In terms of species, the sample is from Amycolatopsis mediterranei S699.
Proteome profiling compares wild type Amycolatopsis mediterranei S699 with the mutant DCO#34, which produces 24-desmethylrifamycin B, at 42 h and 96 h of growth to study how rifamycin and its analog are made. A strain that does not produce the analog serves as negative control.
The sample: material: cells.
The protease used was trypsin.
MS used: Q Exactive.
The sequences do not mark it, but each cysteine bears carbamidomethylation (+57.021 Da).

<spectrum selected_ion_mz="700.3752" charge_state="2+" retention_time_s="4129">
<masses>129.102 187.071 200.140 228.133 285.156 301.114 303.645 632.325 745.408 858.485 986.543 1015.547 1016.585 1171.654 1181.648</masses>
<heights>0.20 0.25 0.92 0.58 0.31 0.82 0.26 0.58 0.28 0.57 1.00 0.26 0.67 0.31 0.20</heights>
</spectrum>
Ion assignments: 632.33 (y6) | 745.41 (y7) | 858.49 (y8) | 986.54 (y10) | 187.07 (b2) | 301.11 (b3) | 129.10 (y1-H2O) | 200.14 (int(NI-CO)) | 228.13 (int(NI)) | 285.16 (int(NIG))
First choice: DANIGALLGEAVEK
Assignment confidence: 90%
PTMs: none
Molecular formula: C60H102N16O22
Theoretical neutral mass: 1398.7355 Da
Precursor mass error: +0.3 ppm
Intensity explained: 76%
Protein match: Chaperonin GroEL (groEL, A0A9R0U687)
Species: Amycolatopsis mediterranei
Residues the ladder does not order: D1-A2, G5-A6, G9-K14